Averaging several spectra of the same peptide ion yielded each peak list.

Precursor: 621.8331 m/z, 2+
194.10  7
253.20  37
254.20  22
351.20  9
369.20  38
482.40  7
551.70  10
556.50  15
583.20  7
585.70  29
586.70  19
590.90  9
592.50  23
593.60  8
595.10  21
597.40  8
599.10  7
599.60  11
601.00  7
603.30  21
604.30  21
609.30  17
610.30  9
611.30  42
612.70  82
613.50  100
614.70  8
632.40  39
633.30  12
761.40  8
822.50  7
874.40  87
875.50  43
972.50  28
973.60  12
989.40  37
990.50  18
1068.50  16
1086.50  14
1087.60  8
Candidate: RPDLEPNFVR
Chance of being right: 99%
Modifications: none | Share of listed intensity explained: 56% | Protein match: FACT complex subunit spt16 (spt16, O94267) | Taxon: Schizosaccharomyces pombe | Order not fixed by the main ion series: P6-N7, F8-V9
Fragment matches:
mz,ion
351.20,b3-H2O
369.20,b3
482.40,b4
583.20,a5
611.30,b5
612.70,precursor-H2O^2
632.40,y5
633.30,y5 iso1
761.40,y6
822.50,b7
874.40,y7
875.50,y7 iso1
972.50,y8-NH3
973.60,y8-NH3 iso1
989.40,y8
990.50,y8 iso1
1068.50,b9
1086.50,y9
1087.60,y9 iso1

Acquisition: Species sampled: Schizosaccharomyces pombe. Spectra were acquired by CID fragmentation. Low-resolution MS/MS; allow 0.5 m/z on fragment masses.